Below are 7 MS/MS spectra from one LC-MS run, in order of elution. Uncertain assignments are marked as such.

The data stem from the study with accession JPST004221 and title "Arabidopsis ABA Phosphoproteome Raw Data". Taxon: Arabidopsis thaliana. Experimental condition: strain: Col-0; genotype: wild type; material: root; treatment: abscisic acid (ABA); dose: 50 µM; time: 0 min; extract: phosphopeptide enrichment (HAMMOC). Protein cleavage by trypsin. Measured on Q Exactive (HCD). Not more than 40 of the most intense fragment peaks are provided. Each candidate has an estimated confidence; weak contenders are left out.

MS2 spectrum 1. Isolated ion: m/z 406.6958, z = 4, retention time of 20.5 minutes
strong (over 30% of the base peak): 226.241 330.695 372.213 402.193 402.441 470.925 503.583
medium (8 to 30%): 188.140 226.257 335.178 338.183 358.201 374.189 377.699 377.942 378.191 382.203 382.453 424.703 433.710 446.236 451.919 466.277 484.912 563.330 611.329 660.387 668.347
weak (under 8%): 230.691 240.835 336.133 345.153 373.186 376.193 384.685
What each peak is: 338.183 -> y2 | 466.277 -> y3 | 563.330 -> y4 | 660.387 -> y5 | 330.695 -> y5²⁺ | 372.213 -> y6-H3PO4²⁺ | 433.710 -> b8-H3PO4²⁺ | 382.203 -> prec-H3PO4⁴⁺ | 402.193 -> prec-H2O⁴⁺ | 402.441 -> prec-NH3⁴⁺ | 382.453 -> prec-H3PO4⁴⁺ 13C
Sequences that fit:
1. NGDRPDKT(ph)PPKYR - 0.99
Monoisotopic mass: 1622.7566 Da
Precursor error: -1.6 ppm
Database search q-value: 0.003
Protein: Protein kinase domain-containing protein (AXX17_At1g34620, A0A178WQC2)

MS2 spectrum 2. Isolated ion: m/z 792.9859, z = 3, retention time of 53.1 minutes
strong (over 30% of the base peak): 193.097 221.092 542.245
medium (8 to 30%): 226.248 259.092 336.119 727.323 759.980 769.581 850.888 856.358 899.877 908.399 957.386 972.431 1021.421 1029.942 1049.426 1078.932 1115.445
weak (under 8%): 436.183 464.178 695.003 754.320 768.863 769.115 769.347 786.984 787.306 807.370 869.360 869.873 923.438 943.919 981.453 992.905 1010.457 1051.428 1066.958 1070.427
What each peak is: 542.245 -> y5 | 1049.426 -> y9 | 856.358 -> y14²⁺ | 899.877 -> y15²⁺ | 957.386 -> y16²⁺ | 992.905 -> y17²⁺ | 1021.421 -> y18²⁺ | 1078.932 -> y19²⁺ | 221.092 -> b2 | 336.119 -> b3 | 464.178 -> b5 | 1115.445 -> b20²⁺ | 259.092 -> y2-H2O | 807.370 -> y14-H3PO4²⁺ | 850.888 -> y15-H3PO4²⁺ | 908.399 -> y16-H3PO4²⁺ | 943.919 -> y17-H3PO4²⁺ | 972.431 -> y18-H3PO4²⁺ | 1029.942 -> y19-H3PO4²⁺ | 869.360 -> b16-H3PO4²⁺ | 193.097 -> a2 | 436.183 -> a5 | 786.984 -> prec-H2O³⁺ | 787.306 -> prec-NH3³⁺
Sequences that fit:
1. GYDGADSPIRES(ph)PSRS(ph)PPAEE - 0.45
2. GYDGADSPIRES(ph)PS(ph)RSPPAEE - 0.20
3. GYDGADSPLRES(ph)PS(ph)RSPPAEE - 0.20

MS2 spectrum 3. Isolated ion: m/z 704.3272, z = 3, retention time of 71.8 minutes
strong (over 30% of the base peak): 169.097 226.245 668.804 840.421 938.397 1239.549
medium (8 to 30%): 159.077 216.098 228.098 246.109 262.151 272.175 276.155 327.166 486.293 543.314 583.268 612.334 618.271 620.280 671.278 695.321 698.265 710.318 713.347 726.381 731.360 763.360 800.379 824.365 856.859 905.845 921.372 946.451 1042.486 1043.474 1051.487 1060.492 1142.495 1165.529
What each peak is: 276.155 -> y2 | 486.293 -> y4 | 543.314 -> y5 | 710.318 -> y6 | 824.365 -> y7 | 938.397 -> y8 | 1051.487 -> y9 | 1165.529 -> y10 | 583.268 -> y10²⁺ | 159.077 -> b2 | 246.109 -> b3 | 618.271 -> b7 | 731.360 -> b8 | 946.451 -> b10 | 1060.492 -> b11 | 612.334 -> y6-H3PO4 | 726.381 -> y7-H3PO4 | 840.421 -> y8-H3PO4 | 921.372 -> y8-NH3 | 228.098 -> b3-H2O | 327.166 -> b4-H2O | 713.347 -> b8-H2O | 800.379 -> b9-H2O | 1042.486 -> b11-H2O | 1043.474 -> b11-NH3 | 216.098 -> int. SQ
Sequences that fit:
1. TGSVTGDLSQNINNS(ph)GPLEK - 0.99
Monoisotopic mass: 2109.9580 Da
Precursor error: +0.9 ppm
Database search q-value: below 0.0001
Protein: ARM repeat superfamily protein (At5g27970, F4K5S0)

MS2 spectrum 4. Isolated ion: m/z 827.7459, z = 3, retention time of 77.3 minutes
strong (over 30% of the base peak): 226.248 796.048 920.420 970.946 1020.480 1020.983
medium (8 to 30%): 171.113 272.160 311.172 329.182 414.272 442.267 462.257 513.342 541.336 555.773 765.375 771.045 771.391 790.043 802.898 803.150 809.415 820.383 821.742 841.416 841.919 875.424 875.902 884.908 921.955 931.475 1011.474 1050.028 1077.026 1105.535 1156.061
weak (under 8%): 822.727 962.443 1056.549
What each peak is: 462.257 -> y4 | 931.475 -> y9 | 820.383 -> y15²⁺ | 884.908 -> y16²⁺ | 920.420 -> y17²⁺ | 970.946 -> y18²⁺ | 1020.480 -> y19²⁺ | 1077.026 -> y20²⁺ | 1105.535 -> y21²⁺ | 1156.061 -> y22²⁺ | 771.045 -> y22³⁺ | 171.113 -> b2 | 272.160 -> b3 | 329.182 -> b4 | 442.267 -> b5 | 541.336 -> b6 | 771.391 -> y15-H3PO4²⁺ | 875.902 -> y16-H2O²⁺ | 921.955 -> y18-H3PO4²⁺ | 962.443 -> y18-NH3²⁺ | 1011.474 -> y19-H2O²⁺ | 1056.549 -> y21-H3PO4²⁺ | 311.172 -> b4-H2O | 414.272 -> a5 | 513.342 -> a6 | 821.742 -> prec-H2O³⁺ | 1020.983 -> y19²⁺ 13C
Sequences that fit:
1. GITGLVTAETNS(ph)PTKPSDAVSVEK - 0.65
2. GITGLVTAETNSPT(ph)KPSDAVSVEK - 0.15
3. GITGLVTAET(ph)NSPTKPSDAVSVEK - 0.05
Same sequence; the site is what is uncertain.

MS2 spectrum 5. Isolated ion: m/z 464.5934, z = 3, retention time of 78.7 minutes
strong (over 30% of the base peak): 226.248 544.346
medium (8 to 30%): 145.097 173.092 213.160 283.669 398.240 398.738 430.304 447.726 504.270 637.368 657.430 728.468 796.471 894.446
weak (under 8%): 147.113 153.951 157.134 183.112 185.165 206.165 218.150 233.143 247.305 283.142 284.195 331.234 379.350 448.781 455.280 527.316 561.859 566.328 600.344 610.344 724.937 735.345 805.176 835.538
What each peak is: 147.113 -> y1 | 218.150 -> y2 | 331.234 -> y3 | 430.304 -> y4 | 544.346 -> y5 | 657.430 -> y6 | 728.468 -> y7 | 448.781 -> y9²⁺ | 735.345 -> b7 | 527.316 -> y5-NH3 | 398.240 -> b4-H3PO4 | 566.328 -> b6-H3PO4 | 283.669 -> b6-H3PO4²⁺ | 637.368 -> b7-H3PO4 | 284.195 -> int. VLA
Sequences that fit:
1. SKS(ph)LPAAINVLAK - 0.65
2. S(ph)KSLPAAINVLAK - 0.35
Same sequence; the site is what is uncertain.
Protein: Probable disease resistance protein At5g45510 (At5g45510, Q8VZC7)

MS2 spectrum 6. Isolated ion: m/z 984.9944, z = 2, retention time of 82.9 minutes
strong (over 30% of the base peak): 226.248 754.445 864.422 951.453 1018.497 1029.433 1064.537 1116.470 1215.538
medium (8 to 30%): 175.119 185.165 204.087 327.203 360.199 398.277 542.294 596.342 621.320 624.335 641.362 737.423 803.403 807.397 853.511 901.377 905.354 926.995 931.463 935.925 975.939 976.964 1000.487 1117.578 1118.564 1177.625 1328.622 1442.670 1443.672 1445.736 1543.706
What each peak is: 175.119 -> y1 | 360.199 -> y3 | 901.377 -> y8 | 1029.433 -> y10 | 1116.470 -> y11 | 1215.538 -> y12 | 1328.622 -> y13 | 1442.670 -> y14 | 1543.706 -> y15 | 327.203 -> b4 | 641.362 -> b7 | 754.445 -> b8 | 853.511 -> b9 | 803.403 -> y8-H3PO4 | 931.463 -> y10-H3PO4 | 1018.497 -> y11-H3PO4 | 1445.736 -> y15-H3PO4 | 624.335 -> b7-NH3 | 737.423 -> b8-NH3 | 185.165 -> a2 | 1443.672 -> y14 13C
Sequences that fit:
1. LVGGVTNLVSGASSS(ph)TVANR - 0.50
2. LVGGVTNLVSGASS(ph)STVANR - 0.15
3. LVGGVTNLVSGASSST(ph)VANR - 0.15
4. LVGGVTNLVSGAS(ph)SSTVANR - 0.10
Same sequence; the site is what is uncertain.

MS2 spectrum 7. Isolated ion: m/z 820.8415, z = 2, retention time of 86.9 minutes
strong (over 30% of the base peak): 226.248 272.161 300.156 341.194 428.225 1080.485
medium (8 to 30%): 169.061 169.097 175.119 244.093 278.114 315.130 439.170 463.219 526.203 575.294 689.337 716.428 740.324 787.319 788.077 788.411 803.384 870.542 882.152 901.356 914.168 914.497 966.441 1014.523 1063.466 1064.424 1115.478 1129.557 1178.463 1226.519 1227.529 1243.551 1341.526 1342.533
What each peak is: 175.119 -> y1 | 439.170 -> y3 | 526.203 -> y4 | 787.319 -> y6 | 901.356 -> y7 | 1064.424 -> y8 | 1178.463 -> y9 | 1341.526 -> y10 | 300.156 -> b3 | 463.219 -> b4 | 740.324 -> b6 | 1115.478 -> b9 | 341.194 -> y3-H3PO4 | 428.225 -> y4-H3PO4 | 575.294 -> y5-H3PO4 | 689.337 -> y6-H3PO4 | 803.384 -> y7-H3PO4 | 966.441 -> y8-H3PO4 | 1080.485 -> y9-H3PO4 | 1243.551 -> y10-H3PO4 | 169.061 -> b2-H2O | 272.161 -> a3 | 278.114 -> int. YN | 1342.533 -> y10 13C
Sequences that fit:
1. (ac)-SGLYNYNNFSPS(ph)R - 0.98
Monoisotopic mass: 1639.6668 Da
Precursor error: +1.0 ppm
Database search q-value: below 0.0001
Protein: KH domain-containing protein At3g08620 (At3g08620, Q8GYR4)